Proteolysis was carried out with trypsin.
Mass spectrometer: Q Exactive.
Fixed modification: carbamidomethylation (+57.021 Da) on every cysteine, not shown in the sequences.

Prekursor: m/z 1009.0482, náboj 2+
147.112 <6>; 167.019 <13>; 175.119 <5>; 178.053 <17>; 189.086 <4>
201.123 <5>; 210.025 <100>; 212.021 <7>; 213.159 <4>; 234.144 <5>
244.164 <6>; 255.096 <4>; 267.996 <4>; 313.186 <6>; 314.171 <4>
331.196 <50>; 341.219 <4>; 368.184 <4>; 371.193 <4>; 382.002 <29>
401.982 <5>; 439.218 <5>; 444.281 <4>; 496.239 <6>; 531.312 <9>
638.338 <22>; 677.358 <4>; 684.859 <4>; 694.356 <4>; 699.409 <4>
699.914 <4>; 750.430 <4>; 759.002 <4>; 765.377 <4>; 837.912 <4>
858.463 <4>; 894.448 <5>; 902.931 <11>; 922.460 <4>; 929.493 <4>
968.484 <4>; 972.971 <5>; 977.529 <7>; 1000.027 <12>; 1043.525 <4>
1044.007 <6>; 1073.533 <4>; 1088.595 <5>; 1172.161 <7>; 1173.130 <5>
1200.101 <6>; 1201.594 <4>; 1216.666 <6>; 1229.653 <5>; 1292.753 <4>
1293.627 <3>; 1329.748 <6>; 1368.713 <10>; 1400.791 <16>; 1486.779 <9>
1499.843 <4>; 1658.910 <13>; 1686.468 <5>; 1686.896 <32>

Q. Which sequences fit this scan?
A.
- STISEVALQSGRGTVSLPSK, 0.99

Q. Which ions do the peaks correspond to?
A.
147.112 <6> [y1]; 167.019 <13> [unassigned]; 175.119 <5> [unassigned]; 178.053 <17> [unassigned]; 189.086 <4> [b2]
201.123 <5> [unassigned]; 210.025 <100> [unassigned]; 212.021 <7> [unassigned]; 213.159 <4> [unassigned]; 234.144 <5> [y2]
244.164 <6> [unassigned]; 255.096 <4> [unassigned]; 267.996 <4> [unassigned]; 313.186 <6> [y3-H2O]; 314.171 <4> [y3-NH3]
331.196 <50> [y3]; 341.219 <4> [unassigned]; 368.184 <4> [unassigned]; 371.193 <4> [b4-H2O]; 382.002 <29> [unassigned]
401.982 <5> [unassigned]; 439.218 <5> [unassigned]; 444.281 <4> [y4]; 496.239 <6> [unassigned]; 531.312 <9> [y5]
638.338 <22> [unassigned]; 677.358 <4> [unassigned]; 684.859 <4> [unassigned]; 694.356 <4> [b14^2]; 699.409 <4> [unassigned]
699.914 <4> [unassigned]; 750.430 <4> [y15^2]; 759.002 <4> [unassigned]; 765.377 <4> [unassigned]; 837.912 <4> [unassigned]
858.463 <4> [y17^2]; 894.448 <5> [unassigned]; 902.931 <11> [unassigned]; 922.460 <4> [unassigned]; 929.493 <4> [b9]
968.484 <4> [unassigned]; 972.971 <5> [unassigned]; 977.529 <7> [unassigned]; 1000.027 <12> [unassigned]; 1043.525 <4> [unassigned]
1044.007 <6> [unassigned]; 1073.533 <4> [b11]; 1088.595 <5> [y11]; 1172.161 <7> [unassigned]; 1173.130 <5> [unassigned]
1200.101 <6> [unassigned]; 1201.594 <4> [unassigned]; 1216.666 <6> [y12]; 1229.653 <5> [b12]; 1292.753 <4> [unassigned]
1293.627 <3> [unassigned]; 1329.748 <6> [y13]; 1368.713 <10> [unassigned]; 1400.791 <16> [y14]; 1486.779 <9> [b15]
1499.843 <4> [y15]; 1658.910 <13> [a17]; 1686.468 <5> [unassigned]; 1686.896 <32> [b17]

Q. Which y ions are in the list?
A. y1, y2, y3, y4, y5, y11, y12, y13, y14, y15 and y17.

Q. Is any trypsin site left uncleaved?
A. 1 missed: after R12.

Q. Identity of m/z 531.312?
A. m/z 531.312 is y5: the last 5 residues (SLPSK), charge 1+.